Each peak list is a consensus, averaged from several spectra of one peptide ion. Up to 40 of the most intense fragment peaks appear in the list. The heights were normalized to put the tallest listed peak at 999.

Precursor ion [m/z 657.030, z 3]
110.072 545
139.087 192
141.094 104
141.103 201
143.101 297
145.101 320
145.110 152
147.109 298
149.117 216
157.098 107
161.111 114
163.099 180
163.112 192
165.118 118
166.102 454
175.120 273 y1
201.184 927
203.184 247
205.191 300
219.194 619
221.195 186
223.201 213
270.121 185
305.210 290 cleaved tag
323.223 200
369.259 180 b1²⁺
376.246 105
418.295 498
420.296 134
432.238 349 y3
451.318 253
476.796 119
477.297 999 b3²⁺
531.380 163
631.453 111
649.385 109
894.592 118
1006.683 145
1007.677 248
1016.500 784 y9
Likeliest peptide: (itraq8)-K(itraq8)TDPGPAFDWAR
Est. probability: 0.90
Mods: an iTRAQ 8-plex tag on the N-terminus and an iTRAQ 8-plex tag on K1
Elemental formula: C76[13C]14H137N23[15N]2O24
Source protein: 1,6-anhydro-N-acetylmuramyl-L-alanine amidase AmpD (ampD, P13016)
Organism: Escherichia coli
Residues the ladder does not order: T2-D3, P4-D9, W10-A11

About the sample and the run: Sample origin: Escherichia coli. Fragmentation = HCD.